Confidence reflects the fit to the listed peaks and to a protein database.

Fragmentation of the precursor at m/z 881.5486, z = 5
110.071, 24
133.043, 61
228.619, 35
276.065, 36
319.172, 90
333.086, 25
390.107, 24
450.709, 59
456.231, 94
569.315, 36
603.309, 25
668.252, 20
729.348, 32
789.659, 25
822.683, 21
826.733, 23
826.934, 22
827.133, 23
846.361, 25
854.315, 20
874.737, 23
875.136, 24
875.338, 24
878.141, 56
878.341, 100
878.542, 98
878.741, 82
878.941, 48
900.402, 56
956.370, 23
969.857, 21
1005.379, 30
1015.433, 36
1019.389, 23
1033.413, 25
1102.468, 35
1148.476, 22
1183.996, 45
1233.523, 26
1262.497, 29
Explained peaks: 319.172 [y3 +GSR], 456.231 [y4 +H], 228.619 [y4^2+], 569.315 [y5 +I], 729.348 [y6 +C[Carbamidomethyl]], 900.402 [y8 +GN], 450.709 [y8^2+], 1015.433 [y9 +D], 1102.468 [y10 +S], 1262.497 [y11 +C[Carbamidomethyl]], 1148.476 [y19^2+], 1183.996 [y20^2+ +A], 789.659 [y20^3+], 1233.523 [y21^2+ +V], 822.683 [y21^3+], 846.361 [y22^3+ +A], 276.065 [b2 +C[Carbamidomethyl]D], 333.086 [b3 +G], 390.107 [b4 +G], 668.252 [b12^2+], 854.315 [b15^2+ +EEN], 969.857 [b17^2+ +C[Carbamidomethyl]A], 1019.389 [b18^2+ +V], 956.370 [b25^3+], 133.043 [a1], 878.141 [precursor-NH3^5+], 110.071 [immonium H], 878.341 [precursor-NH3^5+ M+1], 878.542 [precursor-NH3^5+ M+2], 878.741 [precursor-NH3^5+ M+3]
Shortlist:
1. C[Carbamidomethyl]DGGPDC[Carbamidomethyl]KDKSDEENC[Carbamidomethyl]AVATC[Carbamidomethyl]RPDEFQC[Carbamidomethyl]SDGNC[Carbamidomethyl]IHGSR (99%)
Mods: carbamidomethylation on C1, carbamidomethylation on C7, carbamidomethylation on C16, carbamidomethylation on C21, carbamidomethylation on C28 and carbamidomethylation on C33; Error: -0.7 ppm; Explained intensity: 83%; Cleavages seen: 18 of 37; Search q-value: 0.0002; Protein's organism: Homo sapiens; Stretches of unproven order: C1-D2, P5-D12, E13-N15, T20-E25, F26-Q27, G31-N32, G36-R38

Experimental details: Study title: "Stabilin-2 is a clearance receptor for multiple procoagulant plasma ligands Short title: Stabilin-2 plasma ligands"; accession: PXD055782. The sample is from Homo sapiens. Sample details: material: cultured cells incubated with human plasma; treatment: human plasma and biotin (TurboID proximity labeling); extract: streptavidin pull-down of biotinylated proteins. Proteolysis was carried out with trypsin. Mass spectrometer Q Exactive, fragmentation HCD.